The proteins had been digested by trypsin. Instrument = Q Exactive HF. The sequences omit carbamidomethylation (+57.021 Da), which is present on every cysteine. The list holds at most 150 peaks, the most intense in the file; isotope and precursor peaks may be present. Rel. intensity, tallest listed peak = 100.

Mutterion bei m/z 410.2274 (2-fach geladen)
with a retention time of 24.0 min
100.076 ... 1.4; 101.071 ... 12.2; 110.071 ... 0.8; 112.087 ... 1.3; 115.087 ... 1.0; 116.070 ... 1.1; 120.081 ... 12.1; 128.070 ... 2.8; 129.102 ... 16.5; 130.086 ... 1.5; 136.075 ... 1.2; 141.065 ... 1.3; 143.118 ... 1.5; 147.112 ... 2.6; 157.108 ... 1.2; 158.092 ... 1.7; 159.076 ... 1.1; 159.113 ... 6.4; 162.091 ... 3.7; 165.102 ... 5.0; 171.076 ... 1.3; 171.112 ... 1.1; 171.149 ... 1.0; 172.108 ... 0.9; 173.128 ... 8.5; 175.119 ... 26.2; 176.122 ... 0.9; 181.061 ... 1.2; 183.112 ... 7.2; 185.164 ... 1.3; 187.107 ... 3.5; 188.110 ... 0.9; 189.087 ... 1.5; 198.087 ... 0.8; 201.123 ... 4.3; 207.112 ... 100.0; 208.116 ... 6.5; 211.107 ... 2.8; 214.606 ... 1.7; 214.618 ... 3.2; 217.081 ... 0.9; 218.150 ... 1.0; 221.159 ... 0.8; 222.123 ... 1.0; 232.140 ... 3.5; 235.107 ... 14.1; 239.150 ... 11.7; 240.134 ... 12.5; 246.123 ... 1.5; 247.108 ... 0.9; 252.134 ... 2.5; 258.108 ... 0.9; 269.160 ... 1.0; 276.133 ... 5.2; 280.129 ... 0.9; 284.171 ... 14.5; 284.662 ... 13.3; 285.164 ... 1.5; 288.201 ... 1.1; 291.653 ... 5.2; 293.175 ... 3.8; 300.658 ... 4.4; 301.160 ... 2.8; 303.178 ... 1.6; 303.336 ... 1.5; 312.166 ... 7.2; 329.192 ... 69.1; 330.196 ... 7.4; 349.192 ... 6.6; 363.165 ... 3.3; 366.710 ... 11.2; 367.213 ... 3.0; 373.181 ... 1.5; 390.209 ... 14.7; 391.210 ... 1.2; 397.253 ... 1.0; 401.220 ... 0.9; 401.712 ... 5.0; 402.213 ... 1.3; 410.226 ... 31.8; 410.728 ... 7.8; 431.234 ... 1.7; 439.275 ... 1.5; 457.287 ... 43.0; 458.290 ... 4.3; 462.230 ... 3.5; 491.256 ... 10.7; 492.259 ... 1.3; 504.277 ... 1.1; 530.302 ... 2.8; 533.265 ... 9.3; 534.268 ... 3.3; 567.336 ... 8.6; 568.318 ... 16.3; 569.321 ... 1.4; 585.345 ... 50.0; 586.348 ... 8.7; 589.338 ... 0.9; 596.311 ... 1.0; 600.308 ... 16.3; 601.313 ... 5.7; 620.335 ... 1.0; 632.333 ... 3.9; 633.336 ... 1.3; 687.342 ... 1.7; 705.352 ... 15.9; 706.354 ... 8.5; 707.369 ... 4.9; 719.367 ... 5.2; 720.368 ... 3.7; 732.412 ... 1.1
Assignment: SFQKPGR [99%]
Modifications: none
Formula: C36H58N12O10
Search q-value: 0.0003
Species: Stylophora pistillata
Precursor neutral mass: 818.440 Da
Stretches of unproven order: none
Peak annotations:
101.07,Q immonium
112.09,R-17 immonium
120.08,F immonium
157.11,y1-18
158.09,y1-17
175.12,y1
176.12,y1 isotope
207.11,a2
208.12,a2 isotope
232.14,y2
235.11,b2
276.13,int. FQ
284.66,y5-17^2+
285.16,y5-17^2+ isotope
293.18,y5^2+
312.17,y3-17
329.19,y3
330.20,y3 isotope
363.17,b3
366.71,y6^2+
367.21,y6^2+ isotope
401.22,prec-18^2+
401.71,prec-17^2+
402.21,prec-17^2+ isotope
410.23,prec^2+
410.73,prec^2+ isotope
439.28,y4-18
457.29,y4
458.29,y4 isotope
491.26,b4
492.26,b4 isotope
568.32,y5-17
569.32,y5-17 isotope
585.35,y5
586.35,y5 isotope
732.41,y6